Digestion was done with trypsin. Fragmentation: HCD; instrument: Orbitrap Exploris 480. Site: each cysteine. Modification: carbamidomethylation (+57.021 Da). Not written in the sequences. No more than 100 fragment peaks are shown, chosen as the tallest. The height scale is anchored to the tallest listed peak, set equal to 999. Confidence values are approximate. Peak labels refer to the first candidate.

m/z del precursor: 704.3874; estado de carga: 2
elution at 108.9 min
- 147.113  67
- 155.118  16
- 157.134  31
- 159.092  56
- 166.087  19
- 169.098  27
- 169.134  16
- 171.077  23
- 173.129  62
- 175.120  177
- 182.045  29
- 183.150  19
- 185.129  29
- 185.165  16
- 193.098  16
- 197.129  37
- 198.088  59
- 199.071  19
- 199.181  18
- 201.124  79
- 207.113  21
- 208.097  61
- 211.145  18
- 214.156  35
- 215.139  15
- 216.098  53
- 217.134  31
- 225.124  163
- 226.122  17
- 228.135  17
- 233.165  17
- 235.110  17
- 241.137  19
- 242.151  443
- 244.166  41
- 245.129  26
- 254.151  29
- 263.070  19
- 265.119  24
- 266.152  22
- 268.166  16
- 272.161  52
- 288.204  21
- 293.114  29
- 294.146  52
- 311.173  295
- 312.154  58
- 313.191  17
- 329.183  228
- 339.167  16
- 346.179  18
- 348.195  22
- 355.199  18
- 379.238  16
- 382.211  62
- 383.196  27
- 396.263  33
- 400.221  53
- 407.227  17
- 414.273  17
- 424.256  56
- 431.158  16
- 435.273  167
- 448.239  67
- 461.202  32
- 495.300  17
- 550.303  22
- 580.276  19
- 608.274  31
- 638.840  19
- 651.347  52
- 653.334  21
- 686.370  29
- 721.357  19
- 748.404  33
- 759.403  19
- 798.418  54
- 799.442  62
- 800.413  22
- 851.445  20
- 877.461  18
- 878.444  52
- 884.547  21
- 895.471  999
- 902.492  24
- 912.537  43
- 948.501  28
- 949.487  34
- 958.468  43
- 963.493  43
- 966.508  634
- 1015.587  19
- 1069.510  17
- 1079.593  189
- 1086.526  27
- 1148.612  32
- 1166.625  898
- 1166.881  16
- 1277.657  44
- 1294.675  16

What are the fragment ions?
175.120 -> y1+, 288.204 -> y2+, 435.273 -> y3+, 550.303 -> y4+, 651.347 -> y5+, 798.418 -> y6+, 895.471 -> y7+, 448.239 -> y7++, 966.508 -> y8+, 1079.593 -> y9+, 1166.625 -> y10+, 1294.675 -> y11+, 242.151 -> b2+, 329.183 -> b3+, 877.461 -> y7-H2O+, 878.444 -> y7-NH3+, 948.501 -> y8-H2O+, 949.487 -> y8-NH3+, 1148.612 -> y10-H2O+, 1277.657 -> y11-NH3+, 638.840 -> y11-H2O++, 225.124 -> b2-NH3+, 311.173 -> b3-H2O+, 312.154 -> b3-NH3+, 424.256 -> b4-H2O+, 214.156 -> a2+, 157.134 -> int. IA-CO, 169.098 -> int. AP, 173.129 -> int. SI-CO, 185.129 -> int. IA, 198.088 -> int. QS-H2O, 201.124 -> int. SI, 216.098 -> int. QS, 217.134 -> int. PF-CO, 245.129 -> int. PF, 254.151 -> int. SIA-H2O, 272.161 -> int. SIA, 346.179 -> int. PFT, 400.221 -> int. QSIA, 461.202 -> int. PFTD, 608.274 -> int. PFTDF, 721.357 -> int. PFTDFI

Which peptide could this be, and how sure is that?
1) LQSIAPFTDFIR, 0.99

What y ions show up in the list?
y1, y2, y3, y4, y5, y6, y7, y8, y9, y10 and y11.

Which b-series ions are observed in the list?
b2 and b3.

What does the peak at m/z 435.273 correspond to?
Identity of m/z 435.273: y3+ - the last 3 residues (FIR), charge 1+.